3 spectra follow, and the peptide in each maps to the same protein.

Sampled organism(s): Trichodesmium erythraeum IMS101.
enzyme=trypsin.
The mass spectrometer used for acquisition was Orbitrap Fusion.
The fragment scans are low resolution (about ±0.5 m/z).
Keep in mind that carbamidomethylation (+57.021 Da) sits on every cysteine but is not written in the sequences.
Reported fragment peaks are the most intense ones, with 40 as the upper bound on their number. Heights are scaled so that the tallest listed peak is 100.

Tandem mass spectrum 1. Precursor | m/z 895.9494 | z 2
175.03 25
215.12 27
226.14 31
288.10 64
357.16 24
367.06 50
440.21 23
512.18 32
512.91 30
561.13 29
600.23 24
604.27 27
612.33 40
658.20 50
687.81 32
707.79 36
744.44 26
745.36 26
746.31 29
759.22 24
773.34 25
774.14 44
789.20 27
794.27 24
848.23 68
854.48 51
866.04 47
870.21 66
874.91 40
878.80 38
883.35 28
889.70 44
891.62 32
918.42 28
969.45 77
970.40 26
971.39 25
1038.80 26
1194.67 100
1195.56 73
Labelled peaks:
- 175.03: y1
- 288.10: y2
- 561.13: y5
- 658.20: y6
- 759.22: y7
- 969.45: y9
- 1194.67: y11
- 367.06: b4
- 440.21: a5
- 794.27: a8
- 970.40: y9 M+1
- 1195.56: y11 M+1
Likeliest peptide: [-17.0265]-QTPGTEPQPLTPSADLR - 0.99

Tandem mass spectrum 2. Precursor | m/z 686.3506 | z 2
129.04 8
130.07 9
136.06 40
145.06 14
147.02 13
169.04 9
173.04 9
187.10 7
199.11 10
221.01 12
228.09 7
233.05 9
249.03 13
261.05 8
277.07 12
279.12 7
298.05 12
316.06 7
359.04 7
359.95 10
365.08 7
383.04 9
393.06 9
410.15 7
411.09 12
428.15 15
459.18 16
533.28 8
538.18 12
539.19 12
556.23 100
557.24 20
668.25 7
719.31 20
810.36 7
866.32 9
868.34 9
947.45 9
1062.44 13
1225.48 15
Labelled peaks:
- 147.02: y1
- 261.05: y2
- 459.18: y4
- 556.23: y5
- 719.31: y6
- 866.32: y7
- 173.04: b2
- 393.06: b4
- 1225.48: b11
- 129.04: y1-18
- 130.07: y1-17
- 538.18: y5-18
- 539.19: y5-17
- 145.06: a2
- 365.08: a4
- 136.06: Imm-Y
- 557.24: y5 M+1
Likeliest peptide: TAYGLFYPPTNK - 0.99

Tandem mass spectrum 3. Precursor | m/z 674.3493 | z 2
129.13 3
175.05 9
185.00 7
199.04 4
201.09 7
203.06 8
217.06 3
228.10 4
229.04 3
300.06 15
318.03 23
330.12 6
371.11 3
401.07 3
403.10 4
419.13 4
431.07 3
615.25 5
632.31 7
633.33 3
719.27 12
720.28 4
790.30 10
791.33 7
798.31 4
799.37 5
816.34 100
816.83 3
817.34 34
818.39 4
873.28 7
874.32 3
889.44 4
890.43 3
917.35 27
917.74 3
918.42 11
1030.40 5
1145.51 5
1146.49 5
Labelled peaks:
- 632.31: y5
- 719.27: y6
- 816.34: y7
- 917.35: y8
- 1030.40: y9
- 203.06: b2
- 318.03: b3
- 431.07: b4
- 371.11: y3-17
- 615.25: y5-17
- 798.31: y7-18
- 799.37: y7-17
- 185.00: b2-18
- 300.06: b3-18
- 403.10: a4
- 175.05: y1 or a2
- 633.33: y5 M+1
- 720.28: y6 M+1
Likeliest peptide: TTDITPSPFNVR - 0.99

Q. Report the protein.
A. Peptidase S9, prolyl oligopeptidase active site region (Tery_1371, Q115Z2).

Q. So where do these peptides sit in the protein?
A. TTDITPSPFNVR (60-71), QTPGTEPQPLTPSADLR (102-118), TAYGLFYPPTNK (384-395).

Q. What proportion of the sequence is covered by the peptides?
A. They cover 41 of 644 residues (6%).